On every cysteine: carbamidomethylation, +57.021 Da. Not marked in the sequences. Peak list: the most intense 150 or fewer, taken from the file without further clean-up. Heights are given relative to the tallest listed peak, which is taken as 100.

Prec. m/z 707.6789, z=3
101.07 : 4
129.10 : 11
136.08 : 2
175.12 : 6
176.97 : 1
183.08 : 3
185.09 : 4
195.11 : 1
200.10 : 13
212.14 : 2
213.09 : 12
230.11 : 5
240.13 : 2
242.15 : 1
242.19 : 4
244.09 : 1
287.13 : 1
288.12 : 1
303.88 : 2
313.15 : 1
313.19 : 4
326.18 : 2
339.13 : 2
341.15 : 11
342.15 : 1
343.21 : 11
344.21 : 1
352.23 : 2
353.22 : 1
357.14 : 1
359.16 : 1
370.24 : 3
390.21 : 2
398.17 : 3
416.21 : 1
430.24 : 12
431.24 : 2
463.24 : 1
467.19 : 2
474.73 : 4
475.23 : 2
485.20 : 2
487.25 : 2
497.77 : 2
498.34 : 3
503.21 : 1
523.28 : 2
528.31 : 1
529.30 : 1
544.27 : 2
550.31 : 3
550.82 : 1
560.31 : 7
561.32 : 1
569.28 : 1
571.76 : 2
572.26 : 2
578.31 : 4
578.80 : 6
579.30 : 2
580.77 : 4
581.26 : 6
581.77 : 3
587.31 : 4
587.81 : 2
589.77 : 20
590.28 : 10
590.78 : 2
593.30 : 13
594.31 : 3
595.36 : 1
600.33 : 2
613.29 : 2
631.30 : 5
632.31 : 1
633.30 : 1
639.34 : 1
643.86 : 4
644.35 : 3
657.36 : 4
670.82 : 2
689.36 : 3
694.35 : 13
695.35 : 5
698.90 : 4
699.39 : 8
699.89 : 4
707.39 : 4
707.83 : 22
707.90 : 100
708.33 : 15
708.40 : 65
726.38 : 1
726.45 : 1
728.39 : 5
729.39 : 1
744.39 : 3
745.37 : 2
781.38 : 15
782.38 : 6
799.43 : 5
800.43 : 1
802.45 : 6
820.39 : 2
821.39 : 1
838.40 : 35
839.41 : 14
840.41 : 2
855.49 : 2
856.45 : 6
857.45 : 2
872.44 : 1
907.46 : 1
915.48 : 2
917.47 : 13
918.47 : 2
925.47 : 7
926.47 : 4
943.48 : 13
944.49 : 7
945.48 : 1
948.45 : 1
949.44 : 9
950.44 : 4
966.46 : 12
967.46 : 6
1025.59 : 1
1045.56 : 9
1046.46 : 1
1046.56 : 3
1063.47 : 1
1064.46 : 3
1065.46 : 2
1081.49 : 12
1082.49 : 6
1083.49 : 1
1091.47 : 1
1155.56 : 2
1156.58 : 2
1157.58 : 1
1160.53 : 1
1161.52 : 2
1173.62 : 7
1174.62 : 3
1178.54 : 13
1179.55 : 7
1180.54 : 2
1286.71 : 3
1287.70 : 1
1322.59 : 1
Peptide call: AQLKSEAAGSPDQGSTYSPAR (confident)
Formula: C88H141N27O34
Calculated monoisotopic mass: 2120.0134 Da
Mass error: +0.7 ppm
Cleavages seen: 17 of 20
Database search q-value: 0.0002
Protein's organism: Homo sapiens
Peak assignments: 175.12 y1 | 343.21 y3 | 430.24 y4 | 593.30 y5 | 694.35 y6 | 781.38 y7 | 838.40 y8 | 966.46 y9 | 1081.49 y10 | 1178.54 y11 | 589.77 y11²⁺ | 1322.59 y13 | 200.10 b2 | 313.19 b3 | 528.31 b5 | 657.36 b6 | 728.39 b7 | 799.43 b8 | 856.45 b9 | 943.48 b10 | 1155.56 b12 | 670.82 b14²⁺ | 326.18 y3-NH3 | 820.39 y8-H2O | 948.45 y9-H2O | 949.44 y9-NH3 | 474.73 y9-H2O²⁺ | 1063.47 y10-H2O | 1064.46 y10-NH3 | 1160.53 y11-H2O | 1161.52 y11-NH3 | 580.77 y11-H2O²⁺ | 581.26 y11-NH3²⁺ | 183.08 b2-NH3 | 212.14 b4-H2O²⁺ | 639.34 b6-H2O | 925.47 b10-H2O | 463.24 b10-H2O²⁺ | 569.28 b12-H2O²⁺ | 915.48 a10 | 185.09 internal SP | 213.09 internal PD | 242.15 internal QL | 242.19 internal LK | 244.09 internal DQ | 287.13 internal AAGS | 288.12 internal SEA | 313.15 internal AGSP | 341.15 internal PDQ | 357.14 internal GSPD | 359.16 internal SEAA | 370.24 internal QLK | 398.17 internal PDQG | 416.21 internal KSEA | 485.20 internal PDQGS | 101.07 imm Q | 136.08 imm Y | 342.15 internal PDQ 13C | 344.21 y3 13C | 431.24 y4 13C | 475.23 y9-H2O²⁺ 13C | 581.77 y11-NH3²⁺ 13C | 590.28 y11²⁺ 13C | 590.78 y11²⁺ 13C2 | 594.31 y5 13C | 695.35 y6 13C | 729.39 b7 13C | 782.38 y7 13C | 800.43 b8 13C | 821.39 y8-H2O 13C | 839.41 y8 13C | 840.41 y8 13C2 | 857.45 b9 13C | 926.47 b10-H2O 13C | 944.49 b10 13C | 945.48 b10 13C2 | 950.44 y9-NH3 13C | 967.46 y9 13C | 1065.46 y10-NH3 13C | 1082.49 y10 13C | 1083.49 y10 13C2 | 1179.55 y11 13C | 1180.54 y11 13C2

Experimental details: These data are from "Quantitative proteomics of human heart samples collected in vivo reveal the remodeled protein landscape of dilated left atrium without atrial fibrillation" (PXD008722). In terms of species, the sample is from Homo sapiens. Sample conditions: material: right atrium biopsy; clinical group: mitral valve regurgitation; fraction: 7. Digestion of the proteins employed trypsin. The spectra come from Q Exactive, and fragmentation was by HCD.